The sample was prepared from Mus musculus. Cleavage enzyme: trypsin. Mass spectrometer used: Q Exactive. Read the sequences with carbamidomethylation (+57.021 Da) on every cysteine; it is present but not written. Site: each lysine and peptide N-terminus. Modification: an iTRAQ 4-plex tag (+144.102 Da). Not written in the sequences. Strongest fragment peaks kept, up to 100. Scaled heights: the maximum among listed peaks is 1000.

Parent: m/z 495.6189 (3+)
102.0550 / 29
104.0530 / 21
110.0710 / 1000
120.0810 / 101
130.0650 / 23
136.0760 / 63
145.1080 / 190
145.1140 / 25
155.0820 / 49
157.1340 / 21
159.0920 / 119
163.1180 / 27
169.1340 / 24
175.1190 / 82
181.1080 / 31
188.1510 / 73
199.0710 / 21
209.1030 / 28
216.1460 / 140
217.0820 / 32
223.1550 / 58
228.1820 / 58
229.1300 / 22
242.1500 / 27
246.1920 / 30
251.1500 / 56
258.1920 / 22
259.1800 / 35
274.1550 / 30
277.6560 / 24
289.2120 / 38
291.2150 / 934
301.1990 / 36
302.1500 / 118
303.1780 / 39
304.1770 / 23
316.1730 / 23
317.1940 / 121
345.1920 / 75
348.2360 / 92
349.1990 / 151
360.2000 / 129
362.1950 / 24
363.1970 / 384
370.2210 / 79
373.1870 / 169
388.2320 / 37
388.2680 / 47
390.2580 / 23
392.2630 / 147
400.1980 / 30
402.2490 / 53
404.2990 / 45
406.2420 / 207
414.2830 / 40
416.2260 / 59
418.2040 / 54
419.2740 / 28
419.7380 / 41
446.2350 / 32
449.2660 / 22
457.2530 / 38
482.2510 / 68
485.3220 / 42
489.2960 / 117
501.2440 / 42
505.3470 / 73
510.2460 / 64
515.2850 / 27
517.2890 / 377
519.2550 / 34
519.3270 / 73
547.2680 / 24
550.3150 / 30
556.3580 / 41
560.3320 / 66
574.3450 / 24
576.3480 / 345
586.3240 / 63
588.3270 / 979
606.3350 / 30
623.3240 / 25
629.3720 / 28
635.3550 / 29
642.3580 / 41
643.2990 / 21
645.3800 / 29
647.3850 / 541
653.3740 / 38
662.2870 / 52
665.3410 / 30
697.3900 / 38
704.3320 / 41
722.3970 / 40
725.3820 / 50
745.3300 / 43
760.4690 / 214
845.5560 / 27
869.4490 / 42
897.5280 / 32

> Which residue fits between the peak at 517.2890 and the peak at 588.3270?
Gap: 71.0380 | Match: alanine (A) | Residue mass: 71.0371

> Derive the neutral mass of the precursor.
By the relation M = (m/z − 1.00728) × 3, M is 1483.835 Da.

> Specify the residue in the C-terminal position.
Lysine, symbol K.

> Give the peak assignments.
H immonium 110.0710, F immonium 120.0810, cleaved tag 145.1080, internal-PG 155.0820, internal-AH-28 181.1080, a1 188.1510, internal-AH 209.1030, b1 216.1460, internal-HL-28 223.1550, internal-LAG 242.1500, internal-HL 251.1500, y1 291.2150, internal-PGF 302.1500, b6^2 363.1970, b3 370.2210, internal-PGFA 373.1870, y2-18 388.2320, y2 406.2420, b7^2 419.7380, y7^2 449.2660, a4 489.2960, internal-PGFAH 510.2460, b4 517.2890, y3 519.3270, a5 560.3320, y4 576.3480, b5 588.3270, y5-18 629.3720, y11^2 635.3550, y5 647.3850, a6 697.3900, b6 725.3820, y6 760.4690, y7 897.5280

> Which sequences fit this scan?
APGFAHLAGLDK (confidence 99%)

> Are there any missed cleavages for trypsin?
The peptide contains none.

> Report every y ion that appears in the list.
y1, y2, y3, y4, y5, y6, y7 and y11.